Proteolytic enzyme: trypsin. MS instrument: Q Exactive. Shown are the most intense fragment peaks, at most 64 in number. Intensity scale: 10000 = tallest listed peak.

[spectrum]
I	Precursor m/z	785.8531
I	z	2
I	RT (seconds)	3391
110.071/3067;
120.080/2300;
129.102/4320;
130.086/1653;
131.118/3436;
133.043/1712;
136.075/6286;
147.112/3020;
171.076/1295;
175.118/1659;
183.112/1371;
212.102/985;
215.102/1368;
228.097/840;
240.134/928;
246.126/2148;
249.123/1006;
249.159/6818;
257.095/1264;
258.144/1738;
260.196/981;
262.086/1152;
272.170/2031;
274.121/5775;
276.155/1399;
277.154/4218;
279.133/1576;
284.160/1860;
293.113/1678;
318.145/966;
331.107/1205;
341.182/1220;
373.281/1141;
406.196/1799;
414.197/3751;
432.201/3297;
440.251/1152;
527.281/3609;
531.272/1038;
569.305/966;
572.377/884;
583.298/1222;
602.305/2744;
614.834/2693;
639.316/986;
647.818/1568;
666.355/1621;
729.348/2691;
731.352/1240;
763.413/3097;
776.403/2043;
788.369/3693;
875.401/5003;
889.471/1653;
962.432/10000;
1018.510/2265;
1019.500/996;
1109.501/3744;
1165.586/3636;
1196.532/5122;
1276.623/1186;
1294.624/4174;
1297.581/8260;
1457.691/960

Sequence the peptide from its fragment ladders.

In neutral form, the 2+ precursor at m/z 785.8531 has a mass of 1569.692 Da.

The y-ion series, read from the C-terminus, with a start of 19.018 (water plus a proton):
y1 175.118: +156.100 = R
y2 272.170: +97.052 = P
y3 432.201: +160.031 = C(+57.02)
y4 531.272: +99.071 = V
y5 602.305: +71.033 = A
y6 731.352: +129.047 = E
y7 788.369: +57.017 = G
y8 875.401: +87.032 = S
y9 962.432: +87.031 = S
y10 1109.501: +147.069 = F
y11 1196.532: +87.031 = S
y12 1297.581: +101.049 = T
Gap between the last y ion and the whole peptide (MH+): 273.12 = a gap (could be C(+57.02) + L/I, or S + W, in either order)

Result: (273.12 Da)TSFSSGEAVC(+57.02)PR, incomplete where a mass is shown.

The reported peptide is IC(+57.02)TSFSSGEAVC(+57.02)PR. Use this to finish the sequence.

IC(+57.02) weighs 273.115, for the gap of 273.12.
Peptide mass: 1569.692 Da (calculated).

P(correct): 0.99
Explained peaks: {"y9": 962.432, "y12": 1297.581, "b2": 274.121, "y11": 1196.532, "y8": 875.401, "y10": 1109.501, "y7": 788.369, "y3": 432.201, "y5": 602.305, "Imm-F": 120.080, "a2": 246.126, "y2": 272.170, "Imm-C(cam)": 133.043, "y1": 175.118, "y6": 731.352, "y4": 531.272}
Probably mixed in: IYEFENTRIEEK/2 at m/z 785.89, with y1 147.112, y2 276.155, b2 277.154, b3 406.196, y7 889.471, y8 1018.510, y9 1165.586, y10 1294.624, y11 1457.691